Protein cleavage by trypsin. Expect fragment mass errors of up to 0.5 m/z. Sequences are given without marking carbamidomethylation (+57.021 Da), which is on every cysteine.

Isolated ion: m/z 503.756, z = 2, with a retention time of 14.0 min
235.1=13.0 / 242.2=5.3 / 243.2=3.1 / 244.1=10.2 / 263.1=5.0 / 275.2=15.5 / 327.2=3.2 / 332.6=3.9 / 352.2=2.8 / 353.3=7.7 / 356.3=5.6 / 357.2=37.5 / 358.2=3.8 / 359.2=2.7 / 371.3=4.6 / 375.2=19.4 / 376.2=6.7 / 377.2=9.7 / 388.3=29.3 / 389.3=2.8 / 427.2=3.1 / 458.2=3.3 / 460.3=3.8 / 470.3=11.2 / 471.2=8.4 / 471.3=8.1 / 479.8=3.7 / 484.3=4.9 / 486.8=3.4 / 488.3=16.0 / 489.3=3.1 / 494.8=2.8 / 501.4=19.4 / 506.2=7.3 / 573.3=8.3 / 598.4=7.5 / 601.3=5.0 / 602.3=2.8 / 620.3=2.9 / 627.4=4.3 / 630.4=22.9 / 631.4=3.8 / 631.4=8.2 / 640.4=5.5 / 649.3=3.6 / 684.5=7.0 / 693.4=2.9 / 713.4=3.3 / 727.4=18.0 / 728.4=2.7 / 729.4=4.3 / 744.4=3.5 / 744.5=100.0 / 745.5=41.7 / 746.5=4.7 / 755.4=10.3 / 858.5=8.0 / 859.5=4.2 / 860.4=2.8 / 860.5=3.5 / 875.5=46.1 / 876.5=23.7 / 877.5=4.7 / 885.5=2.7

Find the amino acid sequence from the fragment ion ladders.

Precursor record: m/z 503.756 | charge 2+ | neutral mass 1005.497 Da.

The y series is read from the C-terminus and starts from water plus a proton (19.018):
y2 275.2: +256.2 = possibly K/Q + K/Q
y3 388.3: +113.1 = L/I
y4 501.4: +113.1 = L/I
y5 630.4: +129.0 = E
y6 744.5: +114.1 = N
y7 875.5: +131.0 = M
The gap from the last y ion to the whole peptide (MH+) is 131.0, which corresponds to M

Stepping through the b ions from the N-terminus, beginning from a proton (1.007):
b2 263.1: +262.1 = a gap consistent with D + F, or D + M(+15.99), or M + M, or V + Y
b3 377.2: +114.1 = N
b4 506.2: +129.0 = E

What the steps support is MMNELL<256.2>; they leave the rest open. L = Leu or Ile.

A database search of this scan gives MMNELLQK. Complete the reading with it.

256.2 Da is QK, whose residues add up to 256.154.
Its calculated mass is 1005.499 Da, and the precursor gives 1005.497.

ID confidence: 0.99
Ion assignments:
y2	275.2
y3	388.3
y4	501.4
y5	630.4
y6	744.5
y7	875.5
b2	263.1
b3	377.2
b4	506.2
y3-NH3	371.3
y4-NH3	484.3
y6-NH3	727.4
y7-NH3	858.5
b4-H2O	488.3
b5-H2O	601.3
a2	235.1
y3 13C	389.3
y5 13C	631.4
y6-NH3 13C	728.4
y6 13C	745.5
y7-NH3 13C	859.5
y7 13C	876.5